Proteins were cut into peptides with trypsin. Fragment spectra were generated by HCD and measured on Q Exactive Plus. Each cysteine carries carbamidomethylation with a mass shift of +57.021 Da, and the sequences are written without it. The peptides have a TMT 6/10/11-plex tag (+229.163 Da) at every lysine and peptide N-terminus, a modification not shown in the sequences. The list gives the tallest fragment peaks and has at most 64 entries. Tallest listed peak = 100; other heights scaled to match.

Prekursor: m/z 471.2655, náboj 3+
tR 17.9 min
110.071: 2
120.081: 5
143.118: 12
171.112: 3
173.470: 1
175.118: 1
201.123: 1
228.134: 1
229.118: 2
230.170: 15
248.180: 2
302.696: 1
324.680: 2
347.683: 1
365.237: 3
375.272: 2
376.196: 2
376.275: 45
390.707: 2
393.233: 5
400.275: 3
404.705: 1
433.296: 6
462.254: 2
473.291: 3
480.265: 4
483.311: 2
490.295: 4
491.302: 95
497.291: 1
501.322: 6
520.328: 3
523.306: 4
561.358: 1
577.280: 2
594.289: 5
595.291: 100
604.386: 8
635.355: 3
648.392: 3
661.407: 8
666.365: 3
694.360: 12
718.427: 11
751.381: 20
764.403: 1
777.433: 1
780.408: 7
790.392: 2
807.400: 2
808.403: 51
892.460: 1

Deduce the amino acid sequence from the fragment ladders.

At charge 3+, a precursor m/z of 471.2655 gives a neutral mass of 1410.775 Da.

Starting from water plus a proton (19.018), the y series reads from the C-terminus:
y1 376.275: +357.257 = K(+229.16)
y2 491.302: +115.027 = D
y3 604.386: +113.084 = L/I
y4 661.407: +57.021 = G
y5 718.427: +57.020 = G
The gap from the last y ion to the whole peptide (MH+) is 693.35, which corresponds to a stretch of undetermined residues

The b ions, taken from the N-terminus, build up from a proton (1.007):
b1 393.233: +392.226 = Y with the terminal +229.16
b2 480.265: +87.032 = S
b3 595.291: +115.026 = D
b4 694.360: +99.069 = V
b5 751.381: +57.021 = G
b6 808.403: +57.022 = G
From the final b ion to the full peptide (MH+, water subtracted): 585.37 = a stretch of undetermined residues

The match is YSDVGGLDK (calculated mass 1410.776 Da). Telling L from I takes more than these masses.

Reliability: very strong
Fragment assignments: 376.275 = y1, 491.302 = y2, 604.386 = y3, 302.696 = y3++, 661.407 = y4, 718.427 = y5, 393.233 = b1, 480.265 = b2, 595.291 = b3, 694.360 = b4, 751.381 = b5, 808.403 = b6, 473.291 = y2-H2O, 462.254 = b2-H2O, 577.280 = b3-H2O, 790.392 = b6-H2O, 365.237 = a1, 666.365 = a4, 780.408 = a6, 143.118 = int(GL-CO), 171.112 = int(GL), 201.123 = int(LD-CO), 228.134 = int(GGL), 229.118 = int(LD), 230.170 = cleaved tag